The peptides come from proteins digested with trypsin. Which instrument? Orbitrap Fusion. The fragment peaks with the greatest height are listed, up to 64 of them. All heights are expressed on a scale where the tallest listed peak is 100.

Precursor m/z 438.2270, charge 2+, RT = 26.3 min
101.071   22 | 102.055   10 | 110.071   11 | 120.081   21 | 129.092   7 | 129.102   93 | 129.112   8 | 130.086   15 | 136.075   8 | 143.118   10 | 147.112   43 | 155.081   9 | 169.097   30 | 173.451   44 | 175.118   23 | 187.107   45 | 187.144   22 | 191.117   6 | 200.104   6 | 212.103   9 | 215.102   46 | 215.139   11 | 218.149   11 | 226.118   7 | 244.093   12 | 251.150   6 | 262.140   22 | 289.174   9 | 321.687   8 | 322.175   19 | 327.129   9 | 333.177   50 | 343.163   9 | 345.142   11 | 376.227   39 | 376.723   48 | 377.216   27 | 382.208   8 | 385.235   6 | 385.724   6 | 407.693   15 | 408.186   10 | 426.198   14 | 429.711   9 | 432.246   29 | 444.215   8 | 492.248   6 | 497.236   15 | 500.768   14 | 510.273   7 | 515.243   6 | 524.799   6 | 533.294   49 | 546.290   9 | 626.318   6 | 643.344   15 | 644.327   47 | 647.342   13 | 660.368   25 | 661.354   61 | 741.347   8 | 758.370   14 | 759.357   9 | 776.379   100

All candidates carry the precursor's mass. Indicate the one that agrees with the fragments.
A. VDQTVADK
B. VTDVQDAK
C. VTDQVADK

The peptide is VDQTVADK (A). b and y ion matches: 10 for A, 4 for B and 6 for C.

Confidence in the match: very high
Fragment ions: 101.071 is imm(Q), 129.102 is y1-H2O, 130.086 is y1-NH3, 147.112 is y1, 187.107 is a2, 215.102 is b2, 244.093 is int(DQ), 262.140 is y2, 322.175 is y6-H2O²⁺, 327.129 is int(DQT-H2O), 333.177 is y3, 343.163 is b3, 345.142 is int(DQT), 426.198 is b4-H2O, 429.711 is parent-NH3²⁺, 432.246 is y4, 444.215 is b4, 533.294 is y5, 643.344 is y6-H2O, 644.327 is y6-NH3, 661.354 is y6, 758.370 is y7-H2O, 759.357 is y7-NH3, 776.379 is y7